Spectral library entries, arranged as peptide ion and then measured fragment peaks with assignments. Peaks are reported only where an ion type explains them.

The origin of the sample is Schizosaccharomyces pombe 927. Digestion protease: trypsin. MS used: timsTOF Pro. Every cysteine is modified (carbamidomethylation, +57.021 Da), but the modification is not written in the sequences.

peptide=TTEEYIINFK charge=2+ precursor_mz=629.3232
294.18|14 (y2)
314.13|10 (b3-H2O)
332.15|5 (b3)
391.20|14 (y3-NH3)
408.22|68 (y3)
443.18|13 (b4-H2O)
461.19|9 (b4)
504.28|18 (y4-NH3)
521.31|71 (y4)
535.24|9 (internal-EEYI)
606.24|9 (b5-H2O)
617.36|8 (y5-NH3)
634.39|65 (y5)
780.42|6 (y6-NH3)
797.46|100 (y6)
908.50|6 (y7-H2O)
926.50|77 (y7)
1037.52|11 (y8-H2O)
1055.54|56 (y8)
P(correct): 99%

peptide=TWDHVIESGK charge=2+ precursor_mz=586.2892
291.16|13 (y3)
352.16|23 (internal-DHV)
385.21|14 (y7++)
533.29|84 (y5)
540.22|45 (b4)
577.78|32 (parent-NH3++)
632.36|52 (y6)
639.29|60 (b5)
769.42|55 (y7)
863.41|14 (b7-H2O)
884.45|100 (y8)
P(correct): 99%